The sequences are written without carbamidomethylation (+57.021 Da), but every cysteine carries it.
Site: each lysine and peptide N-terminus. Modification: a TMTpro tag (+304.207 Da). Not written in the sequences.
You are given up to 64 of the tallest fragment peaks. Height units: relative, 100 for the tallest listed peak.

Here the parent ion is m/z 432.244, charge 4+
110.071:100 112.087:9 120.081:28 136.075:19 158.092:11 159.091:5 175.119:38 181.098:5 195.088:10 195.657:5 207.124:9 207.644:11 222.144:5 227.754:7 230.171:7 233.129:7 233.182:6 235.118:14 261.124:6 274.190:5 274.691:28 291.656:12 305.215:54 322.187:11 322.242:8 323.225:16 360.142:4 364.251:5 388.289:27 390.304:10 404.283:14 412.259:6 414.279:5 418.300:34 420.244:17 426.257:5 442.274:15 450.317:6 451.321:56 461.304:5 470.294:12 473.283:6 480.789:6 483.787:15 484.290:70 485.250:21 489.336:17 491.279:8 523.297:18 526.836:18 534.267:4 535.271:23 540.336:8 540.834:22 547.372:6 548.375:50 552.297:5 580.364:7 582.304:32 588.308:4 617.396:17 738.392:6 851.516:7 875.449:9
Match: IAQPHHGVPYFR, 0.99
Molecular formula: C75[13C]7H121N21[15N]2O18 | Calculated monoisotopic mass: 1724.9435 Da | Explained intensity: 44% | Cleavages seen: 10 of 11 | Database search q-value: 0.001 | Protein: Disks large-associated protein 5 (DLGAP5, Q15398) | Protein's organism: Homo sapiens
Annotated peaks: 110.07 is imm H; 112.09 is imm R-NH3; 120.08 is imm F; 136.08 is imm Y; 158.09 is y1-NH3; 175.12 is y1; 291.66 is y4++; 305.22 is tag ion; 322.19 is y2; 390.30 is a1; 418.30 is b1; 426.26 is b5++; 485.25 is y3; 489.34 is b2; 523.30 is b7++; 582.30 is y4; 617.40 is b3; 738.39 is y6; 851.52 is b5; 875.45 is y7

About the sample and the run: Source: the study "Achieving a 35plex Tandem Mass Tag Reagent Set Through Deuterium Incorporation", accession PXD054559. Sample species: Homo sapiens. Proteolytic enzyme: trypsin. Ions fragmented via HCD.